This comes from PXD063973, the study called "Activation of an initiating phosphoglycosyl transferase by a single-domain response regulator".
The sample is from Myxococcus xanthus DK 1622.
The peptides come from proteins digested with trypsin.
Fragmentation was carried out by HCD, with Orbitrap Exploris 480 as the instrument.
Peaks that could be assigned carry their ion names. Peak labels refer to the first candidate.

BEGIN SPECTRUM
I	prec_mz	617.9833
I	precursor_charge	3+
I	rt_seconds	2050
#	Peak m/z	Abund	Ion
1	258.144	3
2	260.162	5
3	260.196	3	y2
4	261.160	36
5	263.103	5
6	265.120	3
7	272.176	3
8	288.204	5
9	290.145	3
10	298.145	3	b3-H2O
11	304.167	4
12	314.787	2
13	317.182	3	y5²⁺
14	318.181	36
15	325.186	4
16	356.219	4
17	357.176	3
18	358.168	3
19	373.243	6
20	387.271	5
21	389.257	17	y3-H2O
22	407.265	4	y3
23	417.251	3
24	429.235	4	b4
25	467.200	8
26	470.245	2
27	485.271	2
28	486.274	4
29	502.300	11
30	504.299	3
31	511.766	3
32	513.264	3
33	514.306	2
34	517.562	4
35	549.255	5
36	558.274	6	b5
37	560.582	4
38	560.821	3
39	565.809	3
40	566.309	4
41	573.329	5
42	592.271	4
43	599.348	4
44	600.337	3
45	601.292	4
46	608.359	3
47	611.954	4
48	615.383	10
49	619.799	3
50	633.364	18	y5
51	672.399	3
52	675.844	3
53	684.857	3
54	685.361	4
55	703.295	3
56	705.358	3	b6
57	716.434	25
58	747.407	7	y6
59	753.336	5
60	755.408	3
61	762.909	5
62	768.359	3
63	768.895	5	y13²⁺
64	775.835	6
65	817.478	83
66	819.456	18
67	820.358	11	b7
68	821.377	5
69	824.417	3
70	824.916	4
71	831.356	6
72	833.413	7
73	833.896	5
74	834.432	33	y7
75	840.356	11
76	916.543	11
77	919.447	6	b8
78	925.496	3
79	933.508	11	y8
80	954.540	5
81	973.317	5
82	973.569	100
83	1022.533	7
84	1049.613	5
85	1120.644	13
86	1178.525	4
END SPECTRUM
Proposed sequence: VTDIEFDVVSNPEFLK (prob. 99%)
Mods: none | Elemental formula: C85H130N18O28 | Monoisotopic mass: 1850.9302 Da | Cleavages seen: 11 of 15 | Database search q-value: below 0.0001 | Source protein: UDP-glucose 6-dehydrogenase (MXAN_1048, Q1DDG4) | Observed mass: 1850.928 Da | Residues whose order the peaks leave open: V1-D3, P12-E13, L15-K16